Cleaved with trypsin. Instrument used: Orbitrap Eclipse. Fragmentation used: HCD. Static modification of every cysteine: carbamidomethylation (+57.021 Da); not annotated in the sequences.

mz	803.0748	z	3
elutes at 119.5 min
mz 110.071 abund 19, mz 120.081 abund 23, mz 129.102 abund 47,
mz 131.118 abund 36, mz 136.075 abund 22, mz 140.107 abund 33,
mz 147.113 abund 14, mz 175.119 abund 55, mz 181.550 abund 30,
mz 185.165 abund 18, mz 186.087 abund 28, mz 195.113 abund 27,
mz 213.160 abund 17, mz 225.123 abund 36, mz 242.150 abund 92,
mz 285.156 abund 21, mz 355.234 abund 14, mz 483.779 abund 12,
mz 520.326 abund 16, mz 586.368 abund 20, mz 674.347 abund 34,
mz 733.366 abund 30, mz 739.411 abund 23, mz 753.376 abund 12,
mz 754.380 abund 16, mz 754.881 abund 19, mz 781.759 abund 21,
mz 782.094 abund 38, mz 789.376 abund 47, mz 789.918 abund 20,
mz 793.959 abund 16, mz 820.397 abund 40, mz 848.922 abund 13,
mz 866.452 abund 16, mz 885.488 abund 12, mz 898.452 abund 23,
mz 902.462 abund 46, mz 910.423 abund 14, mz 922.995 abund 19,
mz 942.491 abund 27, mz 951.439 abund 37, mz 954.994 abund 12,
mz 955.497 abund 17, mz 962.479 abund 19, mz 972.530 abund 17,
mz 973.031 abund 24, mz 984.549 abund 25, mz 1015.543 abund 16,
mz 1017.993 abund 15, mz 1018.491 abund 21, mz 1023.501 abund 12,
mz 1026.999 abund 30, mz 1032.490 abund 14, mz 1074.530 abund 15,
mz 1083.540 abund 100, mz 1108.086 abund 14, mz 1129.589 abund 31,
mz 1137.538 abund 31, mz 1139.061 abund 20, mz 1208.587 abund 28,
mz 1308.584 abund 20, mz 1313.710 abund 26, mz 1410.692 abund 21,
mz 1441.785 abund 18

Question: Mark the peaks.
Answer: 175.119 y1 | 674.347 y5 | 789.376 y6 | 902.462 y7 | 1015.543 y8 | 1129.589 y9 | 1313.710 y10 | 1441.785 y11 | 789.918 y12²⁺ | 962.479 y15²⁺ | 1026.999 y16²⁺ | 1083.540 y17²⁺ | 242.150 b2 | 355.234 b3 | 753.376 b12²⁺ | 1017.993 y16-H2O²⁺ | 1018.491 y16-NH3²⁺ | 1074.530 y17-H2O²⁺ | 1139.061 y18-NH3²⁺ | 225.123 b2-NH3 | 110.071 imm. H

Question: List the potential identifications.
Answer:
1. LQLEETDHQK(prop)NLLDEELQR, probability 0.90